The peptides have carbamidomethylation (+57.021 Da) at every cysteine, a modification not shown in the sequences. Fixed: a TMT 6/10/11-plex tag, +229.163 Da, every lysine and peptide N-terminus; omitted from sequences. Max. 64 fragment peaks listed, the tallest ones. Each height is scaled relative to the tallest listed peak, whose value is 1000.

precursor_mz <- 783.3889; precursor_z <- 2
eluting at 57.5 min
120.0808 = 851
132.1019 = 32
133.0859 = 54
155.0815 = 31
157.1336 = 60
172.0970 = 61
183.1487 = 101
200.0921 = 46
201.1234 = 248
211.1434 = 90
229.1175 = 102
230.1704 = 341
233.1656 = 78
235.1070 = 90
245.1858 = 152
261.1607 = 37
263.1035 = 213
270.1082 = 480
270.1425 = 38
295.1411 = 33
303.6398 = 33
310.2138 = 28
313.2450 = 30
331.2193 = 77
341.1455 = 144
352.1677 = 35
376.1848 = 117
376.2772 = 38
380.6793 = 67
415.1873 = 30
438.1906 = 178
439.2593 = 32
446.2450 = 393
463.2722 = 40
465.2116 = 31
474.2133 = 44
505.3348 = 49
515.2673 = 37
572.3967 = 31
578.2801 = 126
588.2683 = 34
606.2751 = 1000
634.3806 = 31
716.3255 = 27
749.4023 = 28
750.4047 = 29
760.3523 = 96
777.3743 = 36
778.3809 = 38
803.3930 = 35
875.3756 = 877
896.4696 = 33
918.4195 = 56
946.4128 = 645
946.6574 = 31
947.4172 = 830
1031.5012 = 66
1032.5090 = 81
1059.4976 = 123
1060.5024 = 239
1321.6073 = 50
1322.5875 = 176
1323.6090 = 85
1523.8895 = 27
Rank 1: TDCPGDALFDLL, 99%
Chemical formula: C66[13C]4H109N14[15N]O23S | Intensity explained: 69% | Cleavages seen: 9 of 11 | From protein: N-acetylmuramoyl-L-alanine amidase (PGLYRP2, Q96PD5) | Residues: 528-539 | Precursor neutral mass: 1564.763 Da | Residues the ladder does not order: P4-G5, F9-D10
Fragment matches: 132.1019 (y1), 245.1858 (y2), 331.2193 (b1), 446.2450 (b2), 606.2751 (b3), 760.3523 (b5), 875.3756 (b6), 946.4128 (b7), 1059.4976 (b8), 588.2683 (b3-H2O), 578.2801 (a3), 918.4195 (a7), 1031.5012 (a8), 155.0815 (int(PG)), 201.1234 (int(DL-CO)), 229.1175 (int(DL)), 233.1656 (int(LF-CO)), 235.1070 (int(FD-CO)), 261.1607 (int(LF)), 263.1035 (int(FD)), 270.1082 (int(PGD)), 341.1455 (int(PGDA)), 376.1848 (int(LFD)), 120.0808 (Imm-F), 230.1704 (intact tag), 1032.5090 (a8 iso1)

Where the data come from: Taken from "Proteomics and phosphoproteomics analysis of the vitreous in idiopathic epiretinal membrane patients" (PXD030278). The sample was obtained from Homo sapiens. Recorded for this sample: material: vitreous humor. The digestion used trypsin. These are HCD spectra acquired on Orbitrap Exploris 480.